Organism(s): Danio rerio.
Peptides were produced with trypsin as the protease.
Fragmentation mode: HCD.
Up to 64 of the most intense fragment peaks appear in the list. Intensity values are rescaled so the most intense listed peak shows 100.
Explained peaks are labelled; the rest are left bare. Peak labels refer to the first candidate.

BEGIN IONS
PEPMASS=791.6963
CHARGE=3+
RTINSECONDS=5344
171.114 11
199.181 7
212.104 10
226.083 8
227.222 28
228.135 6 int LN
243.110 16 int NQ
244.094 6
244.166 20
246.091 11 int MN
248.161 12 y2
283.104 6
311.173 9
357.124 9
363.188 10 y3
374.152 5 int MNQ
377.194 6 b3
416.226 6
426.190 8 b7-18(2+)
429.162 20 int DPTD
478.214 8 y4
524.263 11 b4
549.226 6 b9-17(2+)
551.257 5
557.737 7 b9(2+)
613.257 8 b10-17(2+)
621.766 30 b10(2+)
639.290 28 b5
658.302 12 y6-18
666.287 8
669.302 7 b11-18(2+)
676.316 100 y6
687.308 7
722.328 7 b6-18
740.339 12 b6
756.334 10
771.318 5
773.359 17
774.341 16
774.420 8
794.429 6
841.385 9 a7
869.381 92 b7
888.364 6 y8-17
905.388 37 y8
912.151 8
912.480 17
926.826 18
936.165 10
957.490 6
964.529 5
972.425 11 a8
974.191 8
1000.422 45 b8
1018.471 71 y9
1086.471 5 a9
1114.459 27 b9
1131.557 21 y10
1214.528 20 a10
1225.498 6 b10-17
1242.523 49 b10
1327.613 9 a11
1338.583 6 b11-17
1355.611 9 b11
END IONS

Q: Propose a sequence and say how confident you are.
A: RGYFDTEMNQILNDPTDDTK (prob. 0.99)

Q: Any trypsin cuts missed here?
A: Missed cleavages: 1; C-terminal to R1.